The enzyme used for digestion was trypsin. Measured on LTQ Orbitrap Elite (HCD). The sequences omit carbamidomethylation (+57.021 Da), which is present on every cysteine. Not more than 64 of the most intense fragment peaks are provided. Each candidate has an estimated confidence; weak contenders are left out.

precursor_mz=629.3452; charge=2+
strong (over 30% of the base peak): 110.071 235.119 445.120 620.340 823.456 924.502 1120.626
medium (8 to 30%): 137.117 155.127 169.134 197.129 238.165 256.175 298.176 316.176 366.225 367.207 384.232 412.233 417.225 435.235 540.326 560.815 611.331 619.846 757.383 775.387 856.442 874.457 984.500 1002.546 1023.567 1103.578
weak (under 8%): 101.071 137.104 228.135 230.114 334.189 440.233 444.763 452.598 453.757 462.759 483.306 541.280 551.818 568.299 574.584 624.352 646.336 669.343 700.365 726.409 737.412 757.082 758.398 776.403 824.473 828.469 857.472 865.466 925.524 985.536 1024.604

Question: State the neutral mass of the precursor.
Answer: 1256.676 Da, i.e. (m/z − 1.00728) × 2.

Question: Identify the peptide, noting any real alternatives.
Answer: HPVTPWGVQTK[+8.0142]
Estimated probability: 99%

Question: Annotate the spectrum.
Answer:
  620.340 prec-18^2
  110.071 immonium H
  823.456 y7
  235.119 b2
  1120.626 y10
  924.502 y8
  256.175 y2
  560.815 y10^2
  197.129 PV internal
  169.134 PV-28 internal
  298.176 PVT internal
  316.176 b3-18
  1023.567 y9
  155.127 y1
  856.442 b8-18
  775.387 b7
  367.207 y3-17
  137.117 y1-18
  384.232 y3
  435.235 b4
  757.383 b7-18
  874.457 b8
  412.233 y7^2
  540.326 y5
  366.225 y3-18
  984.500 b9-18
  238.165 y2-18
  1103.578 b10
  417.225 b4-18
  101.071 immonium Q
  334.189 b3
  551.818 y10-18^2
  700.365 b6-18
  462.759 y8^2
  440.233 PWGV internal
  230.114 QT internal
  453.757 y8-18^2
  726.409 y6
  483.306 y4
  228.135 VQ internal

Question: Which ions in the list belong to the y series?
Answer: y1, y2, y3, y4, y5, y6, y7, y8, y9 and y10.